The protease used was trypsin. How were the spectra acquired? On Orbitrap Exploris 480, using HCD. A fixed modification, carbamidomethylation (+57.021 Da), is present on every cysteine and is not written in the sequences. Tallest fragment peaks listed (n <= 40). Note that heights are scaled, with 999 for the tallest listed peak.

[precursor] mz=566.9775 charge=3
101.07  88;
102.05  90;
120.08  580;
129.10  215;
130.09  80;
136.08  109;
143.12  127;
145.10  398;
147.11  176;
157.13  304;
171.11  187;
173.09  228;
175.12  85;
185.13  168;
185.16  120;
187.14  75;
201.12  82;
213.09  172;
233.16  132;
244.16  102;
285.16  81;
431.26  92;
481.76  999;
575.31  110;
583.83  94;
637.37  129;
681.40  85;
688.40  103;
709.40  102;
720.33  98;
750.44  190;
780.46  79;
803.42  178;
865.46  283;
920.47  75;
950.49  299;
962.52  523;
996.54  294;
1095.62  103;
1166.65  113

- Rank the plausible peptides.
  LGNTFAVSEVLHGNLK (confident)

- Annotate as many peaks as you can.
  y1 +K (147.11) | y4 +GNL (431.26) | y6 +LH (681.40) | y9 +SEV (996.54) | y10 +V (1095.62) | y11 +A (1166.65) | y11 2+ (583.83) | b2 +LG (171.11) | b3 +N (285.16) | y1-H2O (129.10) | y1-NH3 (130.09) | y11-NH3 2+ (575.31) | a2 (143.12) | immonium E (102.05) | immonium F (120.08)

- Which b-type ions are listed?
  b2 and b3.

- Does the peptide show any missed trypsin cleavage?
  No, none.

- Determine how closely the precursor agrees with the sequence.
  We calculate m/z 566.9773, so the error is +0.4 ppm.